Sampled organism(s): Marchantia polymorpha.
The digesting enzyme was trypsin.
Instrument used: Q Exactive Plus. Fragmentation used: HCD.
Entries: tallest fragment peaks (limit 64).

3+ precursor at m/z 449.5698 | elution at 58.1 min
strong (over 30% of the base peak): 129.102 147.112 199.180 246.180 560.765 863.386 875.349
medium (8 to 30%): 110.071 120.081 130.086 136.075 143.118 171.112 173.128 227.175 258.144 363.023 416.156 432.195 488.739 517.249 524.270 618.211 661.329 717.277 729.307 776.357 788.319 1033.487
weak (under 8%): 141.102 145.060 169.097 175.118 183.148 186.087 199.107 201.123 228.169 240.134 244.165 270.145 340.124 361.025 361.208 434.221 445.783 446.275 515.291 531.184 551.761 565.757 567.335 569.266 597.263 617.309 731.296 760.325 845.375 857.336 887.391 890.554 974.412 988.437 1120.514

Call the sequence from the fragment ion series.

Precursor neutral mass is 1345.688 Da (m/z 449.5698, charge state 3+).

y ladder from the C-terminus, baseline water + proton = 19.018:
y1 147.112: +128.094 = K
y2 246.180: +99.068 = V
y3 361.208: +115.028 = D
y4 524.270: +163.062 = Y
y5 661.329: +137.059 = H
y6 776.357: +115.028 = D
y7 863.386: +87.029 = S
y9 1033.487: +170.101 = a mass that would fit A + V, or G + L/I
y10 1120.514: +87.027 = S
MH+ minus the last y ion: 226.18 = a mass that would fit L/I + L/I

Sequence with mass gaps: [gap 226.18]S[gap 170.101]SDHYDVK.

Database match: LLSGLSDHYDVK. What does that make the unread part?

LL accounts for the 226.18 gap (calc. 226.168).
GL accounts for the 170.101 gap (calc. 170.106).
The peptide's calculated mass is 1345.688 Da.

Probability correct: 0.99
What each peak is:
a(2) 199.180
y(2) 246.180
y(1) 147.112
y(1)-18 129.102
y(10)^2 560.765
y(7) 863.386
y(1)-17 130.086
b(2) 227.175
int(GL-28) 143.118
Imm-Y 136.075
y(9)^2 517.249
y(5) 661.329
int(GL) 171.112
int(DHY) 416.156
int(LSG) 258.144
y(6) 776.357
y(7)^2 432.195
y(4) 524.270
Imm-H 110.071
int(LS-28) 173.128
y(8)^2 488.739
y(9) 1033.487
int(LSG-18) 240.134
y(2)-18 228.169
int(LS) 201.123
int(DHYD) 531.184
int(SG) 145.060
y(11)^2 617.309
y(10)-18^2 551.761
y(10) 1120.514
int(SDH) 340.124
y(3) 361.208
y(7)-18 845.375